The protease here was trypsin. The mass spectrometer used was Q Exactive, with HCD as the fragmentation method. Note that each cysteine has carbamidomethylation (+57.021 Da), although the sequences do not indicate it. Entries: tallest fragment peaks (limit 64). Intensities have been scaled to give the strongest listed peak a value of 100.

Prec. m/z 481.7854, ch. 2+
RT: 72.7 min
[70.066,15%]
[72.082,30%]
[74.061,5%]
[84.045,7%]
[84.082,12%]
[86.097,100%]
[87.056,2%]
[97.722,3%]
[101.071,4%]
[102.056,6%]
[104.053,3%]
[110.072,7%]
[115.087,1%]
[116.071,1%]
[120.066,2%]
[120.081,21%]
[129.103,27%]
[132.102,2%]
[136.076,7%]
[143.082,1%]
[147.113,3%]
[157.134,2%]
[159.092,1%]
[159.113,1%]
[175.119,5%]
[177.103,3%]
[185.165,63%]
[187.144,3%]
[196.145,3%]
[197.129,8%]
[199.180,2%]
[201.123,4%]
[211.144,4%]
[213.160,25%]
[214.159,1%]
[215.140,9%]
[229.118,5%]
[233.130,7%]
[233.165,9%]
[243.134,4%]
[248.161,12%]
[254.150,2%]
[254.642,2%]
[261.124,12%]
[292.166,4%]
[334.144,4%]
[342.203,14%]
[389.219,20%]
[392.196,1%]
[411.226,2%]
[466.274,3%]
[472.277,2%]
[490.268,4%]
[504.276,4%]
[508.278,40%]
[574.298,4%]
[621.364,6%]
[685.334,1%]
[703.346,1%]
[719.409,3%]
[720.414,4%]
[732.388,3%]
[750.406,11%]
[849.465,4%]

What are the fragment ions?
mz,ion
120.07,y1
248.16,y2
411.23,y3
508.28,y4
254.64,y4^2+
621.36,y5
750.41,y6
213.16,b2
342.20,b3
102.06,y1-H2O
490.27,y4-H2O
732.39,y6-H2O
185.17,a2
201.12,int. VE-CO
211.14,int. IP
215.14,int. EI-CO
229.12,int. VE
233.13,int. PY-CO
243.13,int. EI
261.12,int. PY
292.17,int. YK
389.22,int. PYK
70.07,imm P
72.08,imm V
74.06,imm T
84.05,imm E-H2O
84.08,imm K-NH3
86.10,imm L/I
136.08,imm Y

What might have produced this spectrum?
LVEIPYKT, probability 0.99

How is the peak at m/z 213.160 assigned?
At m/z 213.160 the ion is b2, which denotes the first 2 residues (LV), charge 1+.

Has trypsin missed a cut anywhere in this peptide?
1 (after K7).

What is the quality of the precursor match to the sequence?
We calculate m/z 481.7815, so the error is +8.1 ppm.